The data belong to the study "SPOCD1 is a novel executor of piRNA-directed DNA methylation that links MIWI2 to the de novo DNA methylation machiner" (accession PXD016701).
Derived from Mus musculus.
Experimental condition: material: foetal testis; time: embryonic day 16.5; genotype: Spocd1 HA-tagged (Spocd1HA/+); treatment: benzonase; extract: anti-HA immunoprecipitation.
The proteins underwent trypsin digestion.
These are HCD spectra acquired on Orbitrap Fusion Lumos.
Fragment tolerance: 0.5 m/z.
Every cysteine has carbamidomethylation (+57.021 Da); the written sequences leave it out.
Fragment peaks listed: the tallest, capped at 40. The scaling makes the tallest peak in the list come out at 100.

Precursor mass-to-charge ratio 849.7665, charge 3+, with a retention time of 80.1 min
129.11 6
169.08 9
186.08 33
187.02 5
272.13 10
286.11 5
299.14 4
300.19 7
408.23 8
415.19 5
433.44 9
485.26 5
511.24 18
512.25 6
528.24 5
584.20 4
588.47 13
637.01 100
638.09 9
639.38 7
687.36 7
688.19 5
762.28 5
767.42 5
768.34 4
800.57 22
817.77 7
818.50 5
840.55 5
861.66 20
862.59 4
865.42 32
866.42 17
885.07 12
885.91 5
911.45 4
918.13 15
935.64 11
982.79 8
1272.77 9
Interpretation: GQIGEVELSTCTPPGGVPEKPAAPR
Conf.: confident
Modified residues: only the fixed ones | Calculated mass: 2546.2799 Da | Mass error: -0.9 ppm | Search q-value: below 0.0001 | Organism: Mus musculus
Ion assignments:
272.13  y2 +PR
511.24  y5 +PAA
639.38  y6 +K
865.42  y8 +PE
433.44  y8++
588.47  y12++
1272.77  y13 +P
637.01  y13++
687.36  y14++ +T
767.42  y15++ +C
817.77  y16++ +T
861.66  y17++ +S
918.13  y18++ +L
982.79  y19++ +E
186.08  b2 +GQ
299.14  b3 +I
485.26  b5 +GE
584.20  b6 +V
169.08  b2-NH3
512.25  y5 13C
866.42  y8 13C